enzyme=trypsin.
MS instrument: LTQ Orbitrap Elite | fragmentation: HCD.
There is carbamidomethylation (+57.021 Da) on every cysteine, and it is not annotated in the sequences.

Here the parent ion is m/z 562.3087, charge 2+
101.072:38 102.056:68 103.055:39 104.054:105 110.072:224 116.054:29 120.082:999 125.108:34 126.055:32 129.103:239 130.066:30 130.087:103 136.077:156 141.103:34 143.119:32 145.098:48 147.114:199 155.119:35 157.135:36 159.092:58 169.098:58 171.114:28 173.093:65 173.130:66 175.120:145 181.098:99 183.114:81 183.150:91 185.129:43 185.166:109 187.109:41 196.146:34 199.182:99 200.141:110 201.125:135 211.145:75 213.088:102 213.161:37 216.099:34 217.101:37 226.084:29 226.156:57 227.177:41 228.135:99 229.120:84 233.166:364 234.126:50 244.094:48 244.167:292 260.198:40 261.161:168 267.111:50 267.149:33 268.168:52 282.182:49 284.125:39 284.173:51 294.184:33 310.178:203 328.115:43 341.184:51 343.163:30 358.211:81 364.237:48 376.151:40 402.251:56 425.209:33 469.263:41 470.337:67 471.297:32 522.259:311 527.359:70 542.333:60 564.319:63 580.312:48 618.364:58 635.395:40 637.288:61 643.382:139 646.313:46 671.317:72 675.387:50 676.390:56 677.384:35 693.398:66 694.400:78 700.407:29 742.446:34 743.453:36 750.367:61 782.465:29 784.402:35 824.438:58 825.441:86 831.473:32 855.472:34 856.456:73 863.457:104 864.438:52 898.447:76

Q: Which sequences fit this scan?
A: FLLLDPDYK [0.99]

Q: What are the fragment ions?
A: 120.08 is F immonium, 129.10 is y1-H2O, 130.09 is y1-NH3, 136.08 is Y immonium, 147.11 is y1, 233.17 is a2, 261.16 is b2, 310.18 is y2, 328.12 is internal-DPD, 376.15 is internal-PDY, 425.21 is y3, 522.26 is y4, 637.29 is y5, 750.37 is y6, 863.46 is y7

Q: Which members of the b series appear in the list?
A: b2.

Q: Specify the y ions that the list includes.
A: y1, y2, y3, y4, y5, y6 and y7.

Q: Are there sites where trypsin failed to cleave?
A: The peptide contains none.

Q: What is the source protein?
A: Rab proteins geranylgeranyltransferase component A (MRS6, O93831), residues 162 to 170.